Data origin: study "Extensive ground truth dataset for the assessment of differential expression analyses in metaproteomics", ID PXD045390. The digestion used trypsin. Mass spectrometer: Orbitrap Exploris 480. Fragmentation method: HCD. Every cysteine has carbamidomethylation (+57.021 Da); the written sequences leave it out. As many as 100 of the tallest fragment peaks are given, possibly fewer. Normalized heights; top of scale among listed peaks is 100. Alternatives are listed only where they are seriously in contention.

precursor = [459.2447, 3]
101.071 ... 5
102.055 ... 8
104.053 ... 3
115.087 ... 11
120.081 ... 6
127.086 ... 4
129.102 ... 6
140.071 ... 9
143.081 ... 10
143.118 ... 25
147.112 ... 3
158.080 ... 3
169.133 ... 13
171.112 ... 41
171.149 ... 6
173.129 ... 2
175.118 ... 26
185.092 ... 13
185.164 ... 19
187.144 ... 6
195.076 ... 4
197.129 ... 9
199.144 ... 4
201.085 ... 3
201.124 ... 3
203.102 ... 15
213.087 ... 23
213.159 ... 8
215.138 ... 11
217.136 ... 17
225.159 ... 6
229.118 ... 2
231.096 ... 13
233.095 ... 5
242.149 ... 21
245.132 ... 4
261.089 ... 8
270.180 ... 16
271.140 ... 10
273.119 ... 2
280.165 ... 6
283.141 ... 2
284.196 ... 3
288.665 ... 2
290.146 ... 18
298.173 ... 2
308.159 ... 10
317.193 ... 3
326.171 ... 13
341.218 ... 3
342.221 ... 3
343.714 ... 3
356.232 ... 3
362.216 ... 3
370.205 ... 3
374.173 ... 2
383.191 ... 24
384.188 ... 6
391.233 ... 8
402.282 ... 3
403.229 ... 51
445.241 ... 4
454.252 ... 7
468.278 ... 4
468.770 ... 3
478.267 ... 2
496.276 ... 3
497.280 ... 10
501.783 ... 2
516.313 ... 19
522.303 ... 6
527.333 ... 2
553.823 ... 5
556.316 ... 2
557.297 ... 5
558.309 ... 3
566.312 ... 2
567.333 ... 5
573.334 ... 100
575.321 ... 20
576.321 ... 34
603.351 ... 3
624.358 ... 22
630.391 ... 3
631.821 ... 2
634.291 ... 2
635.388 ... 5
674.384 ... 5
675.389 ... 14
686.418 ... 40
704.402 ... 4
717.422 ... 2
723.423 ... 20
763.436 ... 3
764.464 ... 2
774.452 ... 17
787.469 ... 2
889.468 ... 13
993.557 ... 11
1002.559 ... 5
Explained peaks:
175.12 y1
402.28 y3
630.39 y5
717.42 y6
774.45 y7
889.47 y8
445.24 y8++
1002.56 y9
501.78 y9++
566.31 y10++
631.82 y11++
245.13 b2
374.17 b3
557.30 y10-H2O++
217.14 a2
102.06 imm E
104.05 imm M
Possible sequences:
1) IMEIDGSDIVKR, probability 0.90
Explained intensity: 12%
Neutral mass: 1374.712 Da
Likely interfering peptide: AAVVPSPFK (2+), giving b2 143.08, y1 147.11, b3 242.15, b4 341.22, y3 391.23, y4 478.27, y5 575.32, y6 674.38